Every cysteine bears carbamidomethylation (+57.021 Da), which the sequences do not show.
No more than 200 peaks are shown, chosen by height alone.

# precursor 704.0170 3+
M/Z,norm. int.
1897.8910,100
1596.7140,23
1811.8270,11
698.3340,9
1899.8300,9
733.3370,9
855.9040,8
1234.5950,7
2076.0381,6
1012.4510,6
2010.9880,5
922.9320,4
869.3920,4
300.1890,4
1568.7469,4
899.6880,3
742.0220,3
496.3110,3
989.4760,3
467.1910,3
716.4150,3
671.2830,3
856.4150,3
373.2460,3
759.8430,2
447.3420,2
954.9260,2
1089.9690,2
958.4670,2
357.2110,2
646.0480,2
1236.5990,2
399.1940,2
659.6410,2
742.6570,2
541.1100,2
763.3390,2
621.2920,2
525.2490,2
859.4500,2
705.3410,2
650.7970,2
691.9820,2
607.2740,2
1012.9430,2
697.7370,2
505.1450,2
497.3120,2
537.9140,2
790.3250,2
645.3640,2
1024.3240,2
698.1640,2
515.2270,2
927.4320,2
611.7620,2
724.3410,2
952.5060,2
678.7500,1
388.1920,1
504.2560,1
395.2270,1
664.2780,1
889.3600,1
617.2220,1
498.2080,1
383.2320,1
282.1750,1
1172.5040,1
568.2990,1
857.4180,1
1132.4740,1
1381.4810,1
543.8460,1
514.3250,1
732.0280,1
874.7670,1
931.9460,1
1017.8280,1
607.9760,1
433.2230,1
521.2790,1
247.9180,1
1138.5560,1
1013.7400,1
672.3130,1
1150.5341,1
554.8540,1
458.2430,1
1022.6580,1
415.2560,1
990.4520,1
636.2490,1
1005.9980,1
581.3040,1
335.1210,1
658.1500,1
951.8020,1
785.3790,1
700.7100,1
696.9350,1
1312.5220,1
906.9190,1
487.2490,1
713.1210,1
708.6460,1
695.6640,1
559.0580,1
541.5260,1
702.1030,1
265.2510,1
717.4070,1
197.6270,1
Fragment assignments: 300.1890 -> b3, 383.2320 -> b4-H2O, 395.2270 -> y3, 415.2560 -> internal ISTL, 496.3110 -> b5-H2O, 497.3120 -> b5-H2O 13C, 514.3250 -> b5, 581.3040 -> y5, 645.3640 -> b6, 698.3340 -> precursor-NH3³⁺, 716.4150 -> b7, 724.3410 -> y13-H2O²⁺, 733.3370 -> y13²⁺, 785.3790 -> b15-NH3²⁺, 922.9320 -> b17-H2O²⁺, 931.9460 -> b17²⁺, 1005.9980 -> y18²⁺, 1234.5950 -> y11, 1568.7469 -> b15-H2O, 1596.7140 -> y14, 1897.8910 -> y17, 2010.9880 -> y18
Candidates:
- VISTLMACPQGNKEGEFTK | 0.99
PTMs: only the fixed ones; Calculated mass: 2109.0235 Da; Precursor error: +2.7 ppm; Bonds covered: 10 of 18; Protein match: Heat shock protein HslJ (SAMN05444388_102151, A0A1M5IKW5); Position in protein: 208-226; Taxon: Flavobacterium johnsoniae; Residues the ladder does not order: T4-L5, P9-E14, G15-E16, T18-K19

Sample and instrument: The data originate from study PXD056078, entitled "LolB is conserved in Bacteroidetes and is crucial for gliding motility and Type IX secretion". The sample material stems from Flavobacterium johnsoniae. Digestion protease: trypsin. Acquisition was done on timsTOF Pro.